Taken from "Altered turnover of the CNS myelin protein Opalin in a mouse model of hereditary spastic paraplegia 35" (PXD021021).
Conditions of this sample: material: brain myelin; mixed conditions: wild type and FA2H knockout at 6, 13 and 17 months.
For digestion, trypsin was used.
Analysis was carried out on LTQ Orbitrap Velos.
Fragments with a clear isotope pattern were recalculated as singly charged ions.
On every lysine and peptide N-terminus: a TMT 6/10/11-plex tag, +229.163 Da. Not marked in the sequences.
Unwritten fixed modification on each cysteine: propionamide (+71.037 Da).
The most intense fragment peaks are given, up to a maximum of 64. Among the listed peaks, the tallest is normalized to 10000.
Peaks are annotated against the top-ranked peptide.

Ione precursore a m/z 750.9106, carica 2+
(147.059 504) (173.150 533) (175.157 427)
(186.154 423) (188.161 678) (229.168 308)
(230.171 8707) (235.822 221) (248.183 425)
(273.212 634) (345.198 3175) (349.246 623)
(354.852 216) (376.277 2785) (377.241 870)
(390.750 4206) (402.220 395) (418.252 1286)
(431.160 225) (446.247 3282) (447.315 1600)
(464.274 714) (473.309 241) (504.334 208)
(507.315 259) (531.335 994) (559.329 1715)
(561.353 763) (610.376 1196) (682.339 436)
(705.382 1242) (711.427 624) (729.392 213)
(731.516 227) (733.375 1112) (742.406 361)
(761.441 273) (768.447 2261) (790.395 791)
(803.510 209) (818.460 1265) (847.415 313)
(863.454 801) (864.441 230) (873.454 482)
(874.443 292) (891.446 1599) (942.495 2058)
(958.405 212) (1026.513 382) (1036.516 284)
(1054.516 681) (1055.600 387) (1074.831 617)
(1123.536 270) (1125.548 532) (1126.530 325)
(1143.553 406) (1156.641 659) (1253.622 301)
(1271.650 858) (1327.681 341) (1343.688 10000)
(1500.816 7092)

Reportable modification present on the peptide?
No.

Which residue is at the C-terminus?
That is lysine (K).

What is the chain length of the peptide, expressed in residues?
Residues: 9.

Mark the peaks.
376.277 y1 +K, 447.315 y2 +A, 610.376 y3 +Y, 711.427 y4 +T, 768.447 y5 +G, 942.495 y6 +C, 345.198 b1 +D, 446.247 b2 +T, 559.329 b3 +L, 733.375 b4 +C, 790.395 b5 +G, 891.446 b6 +T, 1054.516 b7 +Y, 1125.548 b8 +A, 418.252 a2, 531.335 a3, 705.382 a4, 863.454 a6, 1026.513 a7, 742.406 precursor-17^2, 1500.816 precursor, 230.171 intact tag

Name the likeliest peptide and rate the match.
DTLCGTYAK 99%